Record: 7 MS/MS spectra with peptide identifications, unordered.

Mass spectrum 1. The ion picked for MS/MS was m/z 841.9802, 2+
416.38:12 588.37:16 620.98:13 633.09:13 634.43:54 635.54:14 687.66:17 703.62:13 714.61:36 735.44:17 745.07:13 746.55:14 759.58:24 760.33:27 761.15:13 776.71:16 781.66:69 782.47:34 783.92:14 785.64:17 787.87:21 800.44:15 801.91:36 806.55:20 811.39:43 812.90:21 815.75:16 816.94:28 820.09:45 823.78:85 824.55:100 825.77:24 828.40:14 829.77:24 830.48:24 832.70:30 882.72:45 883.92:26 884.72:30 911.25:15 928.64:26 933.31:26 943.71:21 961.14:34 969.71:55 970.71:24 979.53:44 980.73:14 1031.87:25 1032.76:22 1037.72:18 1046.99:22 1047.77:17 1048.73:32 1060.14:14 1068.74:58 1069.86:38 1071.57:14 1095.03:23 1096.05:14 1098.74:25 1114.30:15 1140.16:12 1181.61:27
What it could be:
  FLQILVSTFPQYVK (90%)
Elemental formula: C83H127N17O20
Monoisotopic mass: 1681.9443 Da
Bonds covered: 5 of 13
Source protein: Uncharacterized protein (SELMODRAFT_428388, D8T2M9)
Protein's organism: Selaginella moellendorffii
Precursor neutral mass: 1681.946 Da
Residues the ladder does not order: F1-L5, P10-K14
Peak annotations:
416.38 12 unknown
588.37 16 unknown
620.98 13 unknown
633.09 13 unknown
634.43 54 y(5)
635.54 14 y(5) isotope
687.66 17 unknown
703.62 13 unknown
714.61 36 b(6)
735.44 17 unknown
745.07 13 unknown
746.55 14 unknown
759.58 24 unknown
760.33 27 unknown
761.15 13 unknown
776.71 16 unknown
781.66 69 y(6)
782.47 34 y(6) isotope
783.92 14 unknown
785.64 17 unknown
787.87 21 unknown
800.44 15 unknown
801.91 36 unknown
806.55 20 unknown
811.39 43 unknown
812.90 21 unknown
815.75 16 unknown
816.94 28 unknown
820.09 45 unknown
823.78 85 unknown
824.55 100 unknown
825.77 24 unknown
828.40 14 unknown
829.77 24 unknown
830.48 24 unknown
832.70 30 parent-H2O^2+
882.72 45 y(7)
883.92 26 y(7) isotope
884.72 30 b(8)-H2O
911.25 15 unknown
928.64 26 unknown
933.31 26 unknown
943.71 21 unknown
961.14 34 unknown
969.71 55 y(8)
970.71 24 y(8) isotope
979.53 44 unknown
980.73 14 unknown
1031.87 25 unknown
1032.76 22 unknown
1037.72 18 unknown
1046.99 22 unknown
1047.77 17 unknown
1048.73 32 unknown
1060.14 14 unknown
1068.74 58 y(9)
1069.86 38 y(9) isotope
1071.57 14 unknown
1095.03 23 unknown
1096.05 14 unknown
1098.74 25 unknown
1114.30 15 unknown
1140.16 12 unknown
1181.61 27 unknown

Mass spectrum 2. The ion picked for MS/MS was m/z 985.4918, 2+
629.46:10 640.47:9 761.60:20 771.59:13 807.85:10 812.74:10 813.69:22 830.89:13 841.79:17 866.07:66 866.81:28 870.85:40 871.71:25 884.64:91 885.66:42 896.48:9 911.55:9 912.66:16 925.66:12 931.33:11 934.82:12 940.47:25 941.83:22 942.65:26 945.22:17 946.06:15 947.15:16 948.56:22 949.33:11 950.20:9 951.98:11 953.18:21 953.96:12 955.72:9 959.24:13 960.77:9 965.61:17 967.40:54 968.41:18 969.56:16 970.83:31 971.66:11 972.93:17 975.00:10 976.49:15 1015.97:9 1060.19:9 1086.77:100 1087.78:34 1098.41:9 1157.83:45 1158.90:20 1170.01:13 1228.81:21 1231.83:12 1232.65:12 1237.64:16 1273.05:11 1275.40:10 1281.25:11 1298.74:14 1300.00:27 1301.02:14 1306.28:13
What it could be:
  AEIDEIAAAVPEEEVAGTR (90%)
Elemental formula: C83H136N22O33
Monoisotopic mass: 1968.9640 Da
Bonds covered: 6 of 18
Precursor neutral mass: 1968.969 Da
Residues the ladder does not order: A1-D4, E5-I6, V10-E12, E13-R19
Peak annotations:
629.46 10 unknown
640.47 9 unknown
761.60 20 y(7)
771.59 13 y(15)^2+
807.85 10 unknown
812.74 10 unknown
813.69 22 b(8)
830.89 13 unknown
841.79 17 unknown
866.07 66 unknown
866.81 28 unknown
870.85 40 unknown
871.71 25 unknown
884.64 91 b(9)
885.66 42 b(9) isotope
896.48 9 unknown
911.55 9 unknown
912.66 16 unknown
925.66 12 unknown
931.33 11 unknown
934.82 12 unknown
940.47 25 unknown
941.83 22 unknown
942.65 26 unknown
945.22 17 unknown
946.06 15 unknown
947.15 16 unknown
948.56 22 unknown
949.33 11 unknown
950.20 9 unknown
951.98 11 unknown
953.18 21 unknown
953.96 12 unknown
955.72 9 unknown
959.24 13 unknown
960.77 9 unknown
965.61 17 unknown
967.40 54 unknown
968.41 18 unknown
969.56 16 unknown
970.83 31 unknown
971.66 11 unknown
972.93 17 unknown
975.00 10 unknown
976.49 15 unknown
1015.97 9 unknown
1060.19 9 unknown
1086.77 100 y(10)
1087.78 34 y(10) isotope
1098.41 9 unknown
1157.83 45 y(11)
1158.90 20 y(11) isotope
1170.01 13 unknown
1228.81 21 y(12)
1231.83 12 unknown
1232.65 12 unknown
1237.64 16 unknown
1273.05 11 unknown
1275.40 10 unknown
1281.25 11 unknown
1298.74 14 unknown
1300.00 27 y(13)
1301.02 14 y(13) isotope
1306.28 13 unknown

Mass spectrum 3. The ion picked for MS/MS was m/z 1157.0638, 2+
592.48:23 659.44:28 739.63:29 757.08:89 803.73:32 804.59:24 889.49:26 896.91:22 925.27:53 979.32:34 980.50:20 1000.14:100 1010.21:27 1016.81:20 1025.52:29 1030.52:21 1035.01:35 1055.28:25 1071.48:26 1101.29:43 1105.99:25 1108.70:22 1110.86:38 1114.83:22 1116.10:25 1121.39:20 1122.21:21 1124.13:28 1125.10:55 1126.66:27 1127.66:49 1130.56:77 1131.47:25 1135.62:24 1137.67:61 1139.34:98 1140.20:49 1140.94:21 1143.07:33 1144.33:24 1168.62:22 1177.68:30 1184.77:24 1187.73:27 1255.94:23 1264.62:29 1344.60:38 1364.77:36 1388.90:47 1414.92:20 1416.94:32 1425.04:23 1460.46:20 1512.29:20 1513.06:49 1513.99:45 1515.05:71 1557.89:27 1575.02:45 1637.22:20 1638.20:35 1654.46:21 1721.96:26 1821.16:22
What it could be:
  LLEHVFWSNGPETGSPSVDNK (90%)
Elemental formula: C103H153N27O34
Monoisotopic mass: 2312.1073 Da
Bonds covered: 8 of 20
Precursor neutral mass: 2312.113 Da
Residues the ladder does not order: L1-H4, S8-N9, P11-T13, G14-S15, P16-K21
Peak annotations:
592.48 23 b(5)
659.44 28 y(6)
739.63 29 b(6)
757.08 89 unknown
803.73 32 y(8)
804.59 24 unknown
889.49 26 unknown
896.91 22 unknown
925.27 53 unknown
979.32 34 unknown
980.50 20 unknown
1000.14 100 unknown
1010.21 27 unknown
1016.81 20 unknown
1025.52 29 unknown
1030.52 21 unknown
1035.01 35 unknown
1055.28 25 unknown
1071.48 26 unknown
1101.29 43 unknown
1105.99 25 unknown
1108.70 22 b(9)-H2O
1110.86 38 unknown
1114.83 22 unknown
1116.10 25 unknown
1121.39 20 unknown
1122.21 21 unknown
1124.13 28 unknown
1125.10 55 unknown
1126.66 27 b(9)
1127.66 49 unknown
1130.56 77 y(11)
1131.47 25 y(11) isotope
1135.62 24 unknown
1137.67 61 unknown
1139.34 98 unknown
1140.20 49 unknown
1140.94 21 unknown
1143.07 33 unknown
1144.33 24 unknown
1168.62 22 unknown
1177.68 30 unknown
1184.77 24 unknown
1187.73 27 y(12)
1255.94 23 unknown
1264.62 29 unknown
1344.60 38 unknown
1364.77 36 unknown
1388.90 47 y(14)
1414.92 20 unknown
1416.94 32 unknown
1425.04 23 unknown
1460.46 20 unknown
1512.29 20 unknown
1513.06 49 unknown
1513.99 45 unknown
1515.05 71 unknown
1557.89 27 y(15)-NH3
1575.02 45 y(15)
1637.22 20 unknown
1638.20 35 unknown
1654.46 21 unknown
1721.96 26 y(16)
1821.16 22 y(17)

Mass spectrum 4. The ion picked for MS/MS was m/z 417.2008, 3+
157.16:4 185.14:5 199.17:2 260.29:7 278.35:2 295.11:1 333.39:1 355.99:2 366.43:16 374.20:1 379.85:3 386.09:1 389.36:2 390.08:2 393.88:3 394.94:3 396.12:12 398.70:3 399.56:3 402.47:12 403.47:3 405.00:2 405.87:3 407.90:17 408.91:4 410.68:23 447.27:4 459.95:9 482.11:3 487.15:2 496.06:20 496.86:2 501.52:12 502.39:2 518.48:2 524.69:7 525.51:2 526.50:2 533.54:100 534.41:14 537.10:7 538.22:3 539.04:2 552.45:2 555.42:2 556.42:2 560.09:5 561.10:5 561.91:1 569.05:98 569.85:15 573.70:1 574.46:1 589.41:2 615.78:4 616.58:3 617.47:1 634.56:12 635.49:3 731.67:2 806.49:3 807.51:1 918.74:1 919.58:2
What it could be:
  LAM[+15.9949]DYNHEIK (99%)
Elemental formula: C54H84N14O18S
Monoisotopic mass: 1248.5809 Da
Bonds covered: 6 of 9
Precursor neutral mass: 1248.581 Da
Residues the ladder does not order: Y5-E8
Peak annotations:
157.16 4 a(2)
185.14 5 b(2)
199.17 2 unknown
260.29 7 y(2)
278.35 2 unknown
295.11 1 unknown
333.39 1 unknown
355.99 2 unknown
366.43 16 unknown
374.20 1 unknown
379.85 3 unknown
386.09 1 unknown
389.36 2 unknown
390.08 2 unknown
393.88 3 unknown
394.94 3 unknown
396.12 12 unknown
398.70 3 unknown
399.56 3 unknown
402.47 12 y(6)^2+
403.47 3 unknown
405.00 2 unknown
405.87 3 unknown
407.90 17 unknown
408.91 4 unknown
410.68 23 unknown
447.27 4 b(4)
459.95 9 y(7)^2+
482.11 3 unknown
487.15 2 unknown
496.06 20 b(8)^2+
496.86 2 unknown
501.52 12 unknown
502.39 2 unknown
518.48 2 unknown
524.69 7 unknown
525.51 2 unknown
526.50 2 unknown
533.54 100 y(8)^2+
534.41 14 unknown
537.10 7 unknown
538.22 3 unknown
539.04 2 unknown
552.45 2 b(9)^2+
555.42 2 unknown
556.42 2 unknown
560.09 5 unknown
561.10 5 unknown
561.91 1 unknown
569.05 98 y(9)^2+
569.85 15 unknown
573.70 1 unknown
574.46 1 unknown
589.41 2 unknown
615.78 4 unknown
616.58 3 unknown
617.47 1 unknown
634.56 12 unknown
635.49 3 unknown
731.67 2 unknown
806.49 3 unknown
807.51 1 unknown
918.74 1 unknown
919.58 2 unknown

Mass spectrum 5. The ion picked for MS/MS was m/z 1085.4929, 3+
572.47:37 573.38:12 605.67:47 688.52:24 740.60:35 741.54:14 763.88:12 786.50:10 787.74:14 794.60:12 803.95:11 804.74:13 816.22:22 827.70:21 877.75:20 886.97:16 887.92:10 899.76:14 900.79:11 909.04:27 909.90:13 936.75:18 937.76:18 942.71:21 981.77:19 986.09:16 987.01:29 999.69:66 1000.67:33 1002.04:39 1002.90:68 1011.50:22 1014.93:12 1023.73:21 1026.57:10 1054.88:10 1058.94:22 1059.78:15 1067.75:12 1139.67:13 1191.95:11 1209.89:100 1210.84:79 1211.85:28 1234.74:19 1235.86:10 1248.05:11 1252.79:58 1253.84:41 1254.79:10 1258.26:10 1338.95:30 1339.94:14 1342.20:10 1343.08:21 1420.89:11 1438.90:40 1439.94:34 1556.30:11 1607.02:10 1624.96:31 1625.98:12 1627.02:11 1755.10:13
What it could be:
  YVDGADDGSSTAIWSVEYEPIGDSPAPEQAK (90%)
Elemental formula: C142H208N34O54
Monoisotopic mass: 3253.4575 Da
Bonds covered: 12 of 30
Source protein: Bet v I/Major latex protein domain-containing protein (SELMODRAFT_18100, D8T4D4)
Protein's organism: Selaginella moellendorffii
Precursor neutral mass: 3253.457 Da
Residues the ladder does not order: Y1-A12, S15-V16, P20-I21, P25-A26, P27-K31
Peak annotations:
572.47 37 y(5)
573.38 12 y(5) isotope
605.67 47 y(12)^2+
688.52 24 unknown
740.60 35 y(7)
741.54 14 y(7) isotope
763.88 12 unknown
786.50 10 unknown
787.74 14 unknown
794.60 12 unknown
803.95 11 unknown
804.74 13 unknown
816.22 22 y(15)^2+
827.70 21 y(8)
877.75 20 b(17)^2+
886.97 16 unknown
887.92 10 unknown
899.76 14 unknown
900.79 11 unknown
909.04 27 y(17)^2+
909.90 13 unknown
936.75 18 unknown
937.76 18 unknown
942.71 21 y(9)
981.77 19 y(10)-H2O
986.09 16 unknown
987.01 29 unknown
999.69 66 y(10)
1000.67 33 y(10) isotope
1002.04 39 y(18)^2+
1002.90 68 unknown
1011.50 22 unknown
1014.93 12 unknown
1023.73 21 b(19)^2+
1026.57 10 unknown
1054.88 10 unknown
1058.94 22 y(19)^2+
1059.78 15 unknown
1067.75 12 unknown
1139.67 13 b(12)
1191.95 11 unknown
1209.89 100 y(12)
1210.84 79 y(12) isotope
1211.85 28 unknown
1234.74 19 b(13)-H2O
1235.86 10 b(13)-H2O isotope
1248.05 11 unknown
1252.79 58 b(13)
1253.84 41 b(13) isotope
1254.79 10 unknown
1258.26 10 b(24)^2+
1338.95 30 y(13)
1339.94 14 y(13) isotope
1342.20 10 b(26)^2+
1343.08 21 unknown
1420.89 11 b(14)-H2O
1438.90 40 b(14)
1439.94 34 b(14) isotope
1556.30 11 unknown
1607.02 10 unknown
1624.96 31 b(16)
1625.98 12 b(16) isotope
1627.02 11 unknown
1755.10 13 unknown

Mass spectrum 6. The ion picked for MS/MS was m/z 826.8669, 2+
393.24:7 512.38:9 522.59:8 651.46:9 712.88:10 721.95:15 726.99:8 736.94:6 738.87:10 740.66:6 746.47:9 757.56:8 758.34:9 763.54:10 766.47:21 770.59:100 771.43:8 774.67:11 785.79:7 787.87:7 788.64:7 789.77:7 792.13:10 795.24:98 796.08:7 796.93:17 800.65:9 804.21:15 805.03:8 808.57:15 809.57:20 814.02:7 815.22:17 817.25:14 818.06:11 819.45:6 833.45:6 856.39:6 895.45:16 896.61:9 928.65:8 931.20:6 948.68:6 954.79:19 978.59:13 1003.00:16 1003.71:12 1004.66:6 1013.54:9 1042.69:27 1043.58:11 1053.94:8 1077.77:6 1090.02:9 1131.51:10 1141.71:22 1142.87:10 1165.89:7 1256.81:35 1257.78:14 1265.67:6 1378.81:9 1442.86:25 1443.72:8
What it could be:
  LPWDVM[+15.9949]EDEEAFR (99%)
Elemental formula: C73H105N17O25S
Monoisotopic mass: 1651.7188 Da
Bonds covered: 10 of 12
Precursor neutral mass: 1651.719 Da
Residues the ladder does not order: A11-R13
Peak annotations:
393.24 7 y(3)
512.38 9 b(4)
522.59 8 y(4)
651.46 9 y(5)
712.88 10 unknown
721.95 15 y(11)^2+
726.99 8 unknown
736.94 6 unknown
738.87 10 unknown
740.66 6 b(6)-H2O
746.47 9 unknown
757.56 8 unknown
758.34 9 unknown
763.54 10 unknown
766.47 21 y(6)
770.59 100 y(12)^2+
771.43 8 unknown
774.67 11 unknown
785.79 7 unknown
787.87 7 unknown
788.64 7 unknown
789.77 7 unknown
792.13 10 unknown
795.24 98 unknown
796.08 7 unknown
796.93 17 unknown
800.65 9 unknown
804.21 15 unknown
805.03 8 unknown
808.57 15 unknown
809.57 20 unknown
814.02 7 unknown
815.22 17 unknown
817.25 14 unknown
818.06 11 unknown
819.45 6 unknown
833.45 6 unknown
856.39 6 unknown
895.45 16 y(7)
896.61 9 y(7) isotope
928.65 8 unknown
931.20 6 unknown
948.68 6 unknown
954.79 19 unknown
978.59 13 unknown
1003.00 16 unknown
1003.71 12 unknown
1004.66 6 unknown
1013.54 9 unknown
1042.69 27 y(8)
1043.58 11 y(8) isotope
1053.94 8 unknown
1077.77 6 unknown
1090.02 9 unknown
1131.51 10 b(9)
1141.71 22 y(9)
1142.87 10 y(9) isotope
1165.89 7 unknown
1256.81 35 y(10)
1257.78 14 y(10) isotope
1265.67 6 unknown
1378.81 9 unknown
1442.86 25 y(11)
1443.72 8 y(11) isotope

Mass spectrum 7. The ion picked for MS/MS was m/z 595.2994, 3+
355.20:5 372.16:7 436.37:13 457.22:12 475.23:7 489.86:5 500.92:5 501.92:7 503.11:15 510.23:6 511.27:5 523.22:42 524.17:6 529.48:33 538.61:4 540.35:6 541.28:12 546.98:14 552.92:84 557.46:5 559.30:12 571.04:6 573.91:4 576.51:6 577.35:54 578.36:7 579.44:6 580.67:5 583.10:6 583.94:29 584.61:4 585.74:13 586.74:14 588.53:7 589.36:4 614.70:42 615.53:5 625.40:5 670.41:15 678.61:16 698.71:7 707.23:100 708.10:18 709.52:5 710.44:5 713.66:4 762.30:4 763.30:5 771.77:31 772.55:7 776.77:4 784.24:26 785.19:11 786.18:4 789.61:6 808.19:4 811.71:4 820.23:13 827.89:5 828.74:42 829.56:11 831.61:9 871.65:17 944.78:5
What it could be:
  GANEGQGLGNNFLSHIR (99%)
Elemental formula: C75H118N26O25
Monoisotopic mass: 1782.8761 Da
Bonds covered: 9 of 16
Source protein: Obg-like ATPase 1 (SELMODRAFT_158442, D8SQ90)
Protein's organism: Selaginella moellendorffii
Precursor neutral mass: 1782.876 Da
Residues the ladder does not order: G1-A2, N10-F12, L13-R17
Peak annotations:
355.20 5 unknown
372.16 7 b(4)
436.37 13 unknown
457.22 12 unknown
475.23 7 unknown
489.86 5 unknown
500.92 5 y(8)^2+
501.92 7 unknown
503.11 15 unknown
510.23 6 unknown
511.27 5 unknown
523.22 42 unknown
524.17 6 unknown
529.48 33 y(9)^2+
538.61 4 unknown
540.35 6 unknown
541.28 12 unknown
546.98 14 unknown
552.92 84 y(15)^3+
557.46 5 unknown
559.30 12 unknown
571.04 6 unknown
573.91 4 unknown
576.51 6 unknown
577.35 54 unknown
578.36 7 unknown
579.44 6 unknown
580.67 5 unknown
583.10 6 unknown
583.94 29 unknown
584.61 4 unknown
585.74 13 y(10)^2+
586.74 14 unknown
588.53 7 unknown
589.36 4 unknown
614.70 42 y(11)^2+
615.53 5 unknown
625.40 5 y(5)
670.41 15 unknown
678.61 16 y(12)^2+
698.71 7 unknown
707.23 100 y(13)^2+
708.10 18 unknown
709.52 5 unknown
710.44 5 unknown
713.66 4 unknown
762.30 4 unknown
763.30 5 unknown
771.77 31 y(14)^2+
772.55 7 unknown
776.77 4 unknown
784.24 26 b(9)
785.19 11 b(9) isotope
786.18 4 unknown
789.61 6 unknown
808.19 4 unknown
811.71 4 unknown
820.23 13 unknown
827.89 5 unknown
828.74 42 y(15)^2+
829.56 11 unknown
831.61 9 unknown
871.65 17 unknown
944.78 5 unknown

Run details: Material from Selaginella moellendorffii was analysed. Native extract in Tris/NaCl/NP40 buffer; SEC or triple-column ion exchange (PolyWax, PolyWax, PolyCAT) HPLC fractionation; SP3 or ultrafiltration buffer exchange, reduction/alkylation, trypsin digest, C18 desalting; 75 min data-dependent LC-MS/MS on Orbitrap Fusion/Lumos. The proteins underwent trypsin digestion. Instrument of acquisition: Orbitrap Fusion Lumos. MS2 resolution: low (0.5 m/z tolerance).